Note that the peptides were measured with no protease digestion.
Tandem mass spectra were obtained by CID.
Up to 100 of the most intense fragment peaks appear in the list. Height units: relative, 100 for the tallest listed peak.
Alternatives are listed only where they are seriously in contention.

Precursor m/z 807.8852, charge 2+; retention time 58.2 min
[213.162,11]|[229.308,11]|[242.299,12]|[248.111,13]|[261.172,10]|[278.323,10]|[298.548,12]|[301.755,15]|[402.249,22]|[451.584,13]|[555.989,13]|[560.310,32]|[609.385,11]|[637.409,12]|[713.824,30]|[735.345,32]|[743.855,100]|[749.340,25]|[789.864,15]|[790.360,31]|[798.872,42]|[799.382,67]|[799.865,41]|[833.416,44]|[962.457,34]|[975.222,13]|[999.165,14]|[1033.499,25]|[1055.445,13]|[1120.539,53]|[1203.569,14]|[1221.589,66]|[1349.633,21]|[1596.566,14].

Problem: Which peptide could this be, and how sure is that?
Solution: AGHQTSAESWGTGRAV [very strong, 99%]

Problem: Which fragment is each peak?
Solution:
mz,ion
248.111,b3-H2O+
402.249,y4+
560.310,y6+
713.824,b14++
735.345,y14-NH3++
743.855,y14++
749.340,b15++
798.872,precursor-H2O++
799.382,precursor-NH3++
833.416,y8+
962.457,y9+
1033.499,y10+
1055.445,b10+
1120.539,y11+
1203.569,y12-H2O+
1221.589,y12+
1349.633,y13+

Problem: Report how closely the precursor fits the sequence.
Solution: Compared with the calculated m/z (807.8846), the error amounts to +0.8 ppm.

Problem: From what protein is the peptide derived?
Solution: Large ribosomal subunit protein uL4 (RPL4, P36578), residues 58 to 73.

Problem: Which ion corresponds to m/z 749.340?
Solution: The ion at m/z 749.340 is b15++, corresponding to the first 15 residues (AGHQTSAESWGTGRA), charge 2+.